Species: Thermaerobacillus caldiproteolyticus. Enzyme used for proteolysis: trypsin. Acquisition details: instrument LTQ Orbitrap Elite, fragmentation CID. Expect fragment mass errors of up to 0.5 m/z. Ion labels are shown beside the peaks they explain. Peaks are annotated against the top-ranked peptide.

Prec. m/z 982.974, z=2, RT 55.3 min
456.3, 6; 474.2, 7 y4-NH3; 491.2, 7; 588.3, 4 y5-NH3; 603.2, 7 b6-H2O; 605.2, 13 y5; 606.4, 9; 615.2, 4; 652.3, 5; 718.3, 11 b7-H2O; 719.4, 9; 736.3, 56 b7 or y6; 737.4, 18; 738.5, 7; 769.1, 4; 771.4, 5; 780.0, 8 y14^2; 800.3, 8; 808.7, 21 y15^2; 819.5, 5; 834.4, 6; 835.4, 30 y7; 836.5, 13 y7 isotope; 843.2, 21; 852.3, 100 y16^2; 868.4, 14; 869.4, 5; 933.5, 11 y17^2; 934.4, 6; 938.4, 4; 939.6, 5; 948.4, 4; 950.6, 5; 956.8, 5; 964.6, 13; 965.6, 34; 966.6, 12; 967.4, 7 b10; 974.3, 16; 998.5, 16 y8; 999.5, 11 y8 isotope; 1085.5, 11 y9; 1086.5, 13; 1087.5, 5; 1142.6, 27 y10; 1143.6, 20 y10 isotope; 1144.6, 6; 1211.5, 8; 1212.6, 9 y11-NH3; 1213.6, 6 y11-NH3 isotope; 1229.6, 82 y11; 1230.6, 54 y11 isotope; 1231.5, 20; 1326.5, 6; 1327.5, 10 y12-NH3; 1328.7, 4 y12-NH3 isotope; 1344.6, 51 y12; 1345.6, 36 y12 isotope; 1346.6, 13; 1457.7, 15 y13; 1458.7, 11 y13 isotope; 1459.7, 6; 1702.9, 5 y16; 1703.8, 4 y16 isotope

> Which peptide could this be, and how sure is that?
VYSGTLDSGSYVMNSTKR 0.99

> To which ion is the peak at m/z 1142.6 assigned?
The identity of the m/z 1142.6 peak is y10: the last 10 residues (GSYVMNSTKR), charge 1+.

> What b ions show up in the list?
b10.

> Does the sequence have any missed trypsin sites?
Yes, 1; the enzyme did not cut after K17.